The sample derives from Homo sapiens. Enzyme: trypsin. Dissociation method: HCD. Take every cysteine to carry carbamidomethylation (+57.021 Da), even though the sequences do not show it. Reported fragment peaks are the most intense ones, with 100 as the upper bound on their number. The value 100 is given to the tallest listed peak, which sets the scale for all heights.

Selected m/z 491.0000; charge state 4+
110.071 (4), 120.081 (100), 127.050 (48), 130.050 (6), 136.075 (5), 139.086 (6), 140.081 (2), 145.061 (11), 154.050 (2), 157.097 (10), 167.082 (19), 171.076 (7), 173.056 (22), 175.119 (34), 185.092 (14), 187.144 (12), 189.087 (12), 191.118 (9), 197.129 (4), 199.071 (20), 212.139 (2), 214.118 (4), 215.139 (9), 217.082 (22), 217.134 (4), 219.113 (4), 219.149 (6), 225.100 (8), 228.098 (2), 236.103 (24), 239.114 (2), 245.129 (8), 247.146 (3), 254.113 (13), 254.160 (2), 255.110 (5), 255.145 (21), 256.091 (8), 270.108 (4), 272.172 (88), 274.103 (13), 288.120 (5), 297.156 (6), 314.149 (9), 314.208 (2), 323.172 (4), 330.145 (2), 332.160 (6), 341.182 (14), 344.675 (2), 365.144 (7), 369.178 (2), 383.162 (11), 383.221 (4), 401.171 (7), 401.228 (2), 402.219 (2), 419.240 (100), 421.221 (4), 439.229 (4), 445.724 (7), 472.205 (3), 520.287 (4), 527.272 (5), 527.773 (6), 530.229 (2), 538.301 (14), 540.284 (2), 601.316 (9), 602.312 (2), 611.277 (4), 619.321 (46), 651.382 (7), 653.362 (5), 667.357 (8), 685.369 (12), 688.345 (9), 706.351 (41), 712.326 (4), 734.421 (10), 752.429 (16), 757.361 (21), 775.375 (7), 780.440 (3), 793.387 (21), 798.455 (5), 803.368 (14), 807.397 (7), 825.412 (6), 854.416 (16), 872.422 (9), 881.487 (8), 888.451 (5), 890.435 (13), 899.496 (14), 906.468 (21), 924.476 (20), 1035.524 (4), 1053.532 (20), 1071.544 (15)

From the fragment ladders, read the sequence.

Given a precursor m/z of 491.0000 and a charge of 4+, the neutral mass equals 1959.971 Da.

y-ion ladder, read starting at the C-terminus, from H2O plus a proton (19.018):
y1 175.119: +156.101 = R
y2 272.172: +97.053 = P
y3 419.240: +147.068 = F
y5 619.321: +200.081 = a gap that may be A + E (this step gives no order)
y6 706.351: +87.030 = S
y7 793.387: +87.036 = S
y8 890.435: +97.048 = P
Step from the final y ion to the whole peptide (MH+): 1070.54 = an unassigned stretch

b series, N-terminal residue first, counted from a proton (1.007):
b2 173.056: +172.049 = a gap that may be D + G (this step gives no order)
b3 274.103: +101.047 = T
b ion 611.277: +337.174 = an unassigned stretch
b ion 712.326: +101.049 = T
b ion 825.412: +113.086 = L/I
b ion 924.476: +99.064 = V
b ion 1071.544: +147.068 = F

Combined: [gap 172.049]T[gap 337.174]TLVFPSS[gap 200.081]FPR. These steps give only the mass of each gap. Each L may be isoleucine.

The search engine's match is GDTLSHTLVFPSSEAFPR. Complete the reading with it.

Gap 172.049 -> GD (172.048)
Gap 337.174 -> LSH (337.175)
Gap 200.081 -> EA (200.080)
The peptide's calculated mass is 1959.969 Da.

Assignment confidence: 99%
Ion assignments: 419.240 (y3) | 120.081 (imm(F)) | 272.172 (y2) | 619.321 (y5) | 706.351 (y6) | 175.119 (y1) | 217.082 (internal-DT) | 173.056 (b2) | 793.387 (y7) | 255.145 (y2-NH3) | 906.468 (b9-H2O) | 924.476 (b9) | 199.071 (internal-DT-H2O) | 1053.532 (b10-H2O) | 167.082 (internal-PS-H2O) | 1071.544 (b10) | 185.092 (internal-PS) | 274.103 (b3) | 890.435 (y8) | 189.087 (internal-DT-CO) | 187.144 (internal-TL-CO) | 145.061 (a2) | 157.097 (internal-PS-CO) | 314.149 (internal-FPS-H2O) | 872.422 (y8-H2O) | 191.118 (internal-AF-CO) | 688.345 (y6-H2O) | 601.316 (y5-H2O) | 215.139 (internal-TL) | 256.091 (b3-H2O) | 245.129 (internal-FP) | 225.100 (internal-SH) | 807.397 (b8-H2O) | 775.375 (y7-H2O) | 445.724 (y8++) | 219.149 (internal-VF-CO) | 332.160 (internal-FPS) | 825.412 (b8) | 527.773 (b10-H2O++ iso1) | 527.272 (b10-H2O++) | 288.120 (internal-SEA) | 217.134 (internal-FP-CO) | 439.229 (internal-TLSH) | 110.071 (imm(H)) | 219.113 (internal-AF) | 197.129 (internal-TL-H2O) | 712.326 (b7) | 611.277 (b6) | 270.108 (internal-SEA-H2O) | 472.205 (internal-PSSEA) | 247.146 (internal-VF) | 402.219 (y3-NH3) | 344.675 (y6-H2O++) | 314.208 (internal-TLV) | 239.114 (internal-HT) | 369.178 (b4-H2O) | 401.228 (y3-H2O) | 254.160 (y2-H2O)